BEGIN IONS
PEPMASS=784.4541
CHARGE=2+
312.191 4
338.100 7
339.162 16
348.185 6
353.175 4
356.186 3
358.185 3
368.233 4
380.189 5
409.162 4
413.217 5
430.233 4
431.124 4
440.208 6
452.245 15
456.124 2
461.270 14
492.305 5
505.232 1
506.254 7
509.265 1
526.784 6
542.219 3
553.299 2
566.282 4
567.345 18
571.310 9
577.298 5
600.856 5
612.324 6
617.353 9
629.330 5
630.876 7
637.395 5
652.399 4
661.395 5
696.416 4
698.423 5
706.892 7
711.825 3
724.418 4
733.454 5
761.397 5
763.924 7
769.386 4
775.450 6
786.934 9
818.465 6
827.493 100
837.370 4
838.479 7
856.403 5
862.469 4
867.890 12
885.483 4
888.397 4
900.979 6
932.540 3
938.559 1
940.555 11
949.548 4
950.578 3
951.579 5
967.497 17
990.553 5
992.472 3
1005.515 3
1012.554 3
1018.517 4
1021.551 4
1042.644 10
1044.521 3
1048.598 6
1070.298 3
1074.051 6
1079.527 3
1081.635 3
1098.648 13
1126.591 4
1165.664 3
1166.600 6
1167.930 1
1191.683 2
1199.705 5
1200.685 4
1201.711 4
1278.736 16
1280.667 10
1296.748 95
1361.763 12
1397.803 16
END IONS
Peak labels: internal LTP = 312.19, y4 = 348.19, b5-H2O = 452.25, y5 = 461.27, b6-H2O = 509.27, internal PLGVLS = 567.35, y7 = 617.35, precursor-H2O++ = 775.45, y9 = 827.49, b9 = 838.48, b11-H2O = 990.55, y12-NH3 = 1081.64, y12 = 1098.65, y13 = 1199.71, y14-H2O = 1278.74, y14 = 1296.75, y15 = 1397.80
Sequence: GLTPTGTLPLGVLSGGK 99%
Modified residues: none; Chemical formula: C70H122N18O22; Monoisotopic mass: 1566.8981 Da; Precursor mass error: -2.8 ppm; Matched intensity: 47%; Cleavages seen: 9 of 16; Species: Mus musculus; Precursor neutral mass: 1566.894 Da

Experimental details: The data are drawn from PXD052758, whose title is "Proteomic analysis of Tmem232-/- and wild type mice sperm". This sample is of Mus musculus origin. The sample was digested using trypsin. Analysis was carried out on timsTOF Pro. Fragment m/z values are singly charged equivalents where a charge could be assigned, and as recorded otherwise.